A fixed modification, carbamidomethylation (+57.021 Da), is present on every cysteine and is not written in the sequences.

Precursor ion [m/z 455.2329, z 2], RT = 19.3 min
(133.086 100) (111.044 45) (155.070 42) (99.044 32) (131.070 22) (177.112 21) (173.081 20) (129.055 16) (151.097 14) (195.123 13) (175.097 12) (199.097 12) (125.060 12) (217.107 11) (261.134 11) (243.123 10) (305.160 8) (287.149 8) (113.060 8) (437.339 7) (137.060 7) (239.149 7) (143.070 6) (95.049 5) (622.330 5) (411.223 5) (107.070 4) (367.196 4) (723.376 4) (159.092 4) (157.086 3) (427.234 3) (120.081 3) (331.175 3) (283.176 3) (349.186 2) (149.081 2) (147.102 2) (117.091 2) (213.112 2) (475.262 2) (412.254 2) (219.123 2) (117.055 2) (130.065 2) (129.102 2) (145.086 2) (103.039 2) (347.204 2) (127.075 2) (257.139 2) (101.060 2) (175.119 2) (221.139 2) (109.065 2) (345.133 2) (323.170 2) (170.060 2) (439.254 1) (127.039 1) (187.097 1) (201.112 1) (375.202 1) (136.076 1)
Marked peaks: 120.081 [F immonium] | 159.092 [W immonium] | 175.119 [y1] | 347.204 [y3] | 475.262 [y4] | 622.330 [y5] | 723.376 [y6]
Best match: WTFQATR
Match confidence: good, 90%
Mods: none | Formula: C42H60N12O11 | Monoisotopic mass: 908.4505 Da | Precursor error: +0.9 ppm | Bond coverage: 5 of 6 | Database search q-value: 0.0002

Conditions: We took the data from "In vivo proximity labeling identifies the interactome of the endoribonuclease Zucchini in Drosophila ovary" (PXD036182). Source species: Drosophila melanogaster. Enzymatic digestion was performed using trypsin. The instrument was Orbitrap Eclipse, and the fragmentation method was HCD.